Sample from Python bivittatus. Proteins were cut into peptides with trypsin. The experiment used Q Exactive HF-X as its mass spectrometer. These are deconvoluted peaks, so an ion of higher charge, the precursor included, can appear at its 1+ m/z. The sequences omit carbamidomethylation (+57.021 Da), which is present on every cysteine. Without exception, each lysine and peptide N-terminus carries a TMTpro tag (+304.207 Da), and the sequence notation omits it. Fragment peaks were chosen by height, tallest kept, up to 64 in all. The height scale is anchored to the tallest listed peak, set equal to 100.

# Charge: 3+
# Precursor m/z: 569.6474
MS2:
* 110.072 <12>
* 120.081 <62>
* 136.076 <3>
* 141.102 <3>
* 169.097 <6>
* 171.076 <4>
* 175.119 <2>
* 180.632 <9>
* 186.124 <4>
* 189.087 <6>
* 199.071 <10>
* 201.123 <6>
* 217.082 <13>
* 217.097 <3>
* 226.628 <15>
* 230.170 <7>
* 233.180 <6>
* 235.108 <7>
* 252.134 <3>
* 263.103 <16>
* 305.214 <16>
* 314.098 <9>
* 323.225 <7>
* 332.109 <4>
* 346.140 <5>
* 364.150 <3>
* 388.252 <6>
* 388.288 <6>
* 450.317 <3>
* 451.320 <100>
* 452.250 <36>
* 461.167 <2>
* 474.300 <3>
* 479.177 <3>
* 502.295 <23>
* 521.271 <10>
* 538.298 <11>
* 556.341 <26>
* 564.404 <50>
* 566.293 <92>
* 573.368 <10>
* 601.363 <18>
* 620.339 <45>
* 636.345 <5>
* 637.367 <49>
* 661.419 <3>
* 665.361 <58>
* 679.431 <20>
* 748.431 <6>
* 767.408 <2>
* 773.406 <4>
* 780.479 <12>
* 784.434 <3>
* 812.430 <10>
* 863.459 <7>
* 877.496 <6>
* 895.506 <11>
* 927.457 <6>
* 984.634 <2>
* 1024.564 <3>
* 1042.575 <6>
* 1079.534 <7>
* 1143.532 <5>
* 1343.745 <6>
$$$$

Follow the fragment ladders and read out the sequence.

Precursor: m/z 569.6474; charge: 3+; neutral mass: 1705.920 Da.

With water plus a proton (19.018) as the starting point, the y ladder from the C-terminus reads:
y1 451.320: +432.302 = K(+304.21)
y2 564.404: +113.084 = L/I
y3 679.431: +115.027 = D
y4 780.479: +101.048 = T
y5 895.506: +115.027 = D
y6 1042.575: +147.069 = F
From the final y ion to the full peptide (MH+): 664.35 = an open gap

b series from the N-terminal end, starting value H+ (1.007):
b1 452.250: +451.243 = M(+15.99) with the terminal +304.21
b2 566.293: +114.043 = N
b3 665.361: +99.068 = V
b4 812.430: +147.069 = F
b5 927.457: +115.027 = D
b7 1143.532: +216.075 = a gap (could be D + T, or E + S, in either order)
From the last b ion up to MH+ less water: 545.39 = a gap (could be K(+304.21) + L/I, in either order)

Result: M[Oxidation]NVFDTDLK, 1705.921 Da (calculated). Caveat: nothing in these steps tells L from I.

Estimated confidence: 99%
Fragment ions:
120.081 Imm-F
189.087 int(DT-CO)
199.071 int(DT-H2O)
217.082 int(DT)
235.108 int(FD-CO)
263.103 int(FD)
305.214 tag ion
314.098 int(DTD-H2O)
332.109 int(DTD)
346.140 int(FDT-H2O)
364.150 int(FDT)
451.320 y1+
452.250 b1+
479.177 int(FDTD)
502.295 b2-CH4SO+
538.298 a2+
564.404 y2+
566.293 b2+
601.363 b3-CH4SO+
637.367 a3+
661.419 y3-H2O+
665.361 b3+
679.431 y3+
748.431 b4-CH4SO+
780.479 y4+
784.434 a4+
812.430 b4+
863.459 b5-CH4SO+
877.496 y5-H2O+
895.506 y5+
927.457 b5+
1024.564 y6-H2O+
1042.575 y6+
1079.534 b7-CH4SO+
1143.532 b7+